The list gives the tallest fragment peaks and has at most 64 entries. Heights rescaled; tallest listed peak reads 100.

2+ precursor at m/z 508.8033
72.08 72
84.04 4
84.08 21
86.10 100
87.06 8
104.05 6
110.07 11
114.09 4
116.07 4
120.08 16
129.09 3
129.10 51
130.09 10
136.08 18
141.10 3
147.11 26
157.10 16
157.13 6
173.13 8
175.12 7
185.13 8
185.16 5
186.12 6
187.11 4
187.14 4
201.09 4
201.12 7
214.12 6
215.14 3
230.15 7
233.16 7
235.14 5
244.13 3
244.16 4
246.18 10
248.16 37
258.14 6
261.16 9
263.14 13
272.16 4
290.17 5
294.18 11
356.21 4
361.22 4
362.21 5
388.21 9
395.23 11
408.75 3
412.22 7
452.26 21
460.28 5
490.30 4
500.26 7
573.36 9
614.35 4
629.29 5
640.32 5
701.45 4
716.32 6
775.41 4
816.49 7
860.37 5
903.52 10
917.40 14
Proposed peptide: ISDKLGIE[Methyl]K
Match confidence: 90%
Competing matches: n/a
Formula: C45H81N11O15; Calculated monoisotopic mass: 1015.5914 Da; Error: +0.7 ppm; Share of listed intensity explained: 41%; Cleavages seen: 7 of 8; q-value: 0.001
Fragment matches: 84.08 [immonium K-17]; 86.10 [immonium L/I]; 129.10 [y1-18]; 130.09 [y1-17]; 147.11 [y1]; 173.13 [a2]; 201.12 [b2]; 272.16 [y2-18]; 290.17 [y2]; 408.75 [y7^2+]; 452.26 [y8^2+]; 460.28 [y4]; 573.36 [y5]; 614.35 [b6]; 816.49 [y7]; 903.52 [y8]

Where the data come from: Taxonomy: Maribacter sp. MAR_2009_72. Conditions of this sample: strain: MAR_2009_72 (DSM 29384); material: cells; medium: HaHa_100V with 0.3 g/L casamino acids; treatment: galactose; dose: 2 g/L; time: harvest at OD600 0.25. Proteolysis: trypsin. Setup: Q Exactive HF, HCD.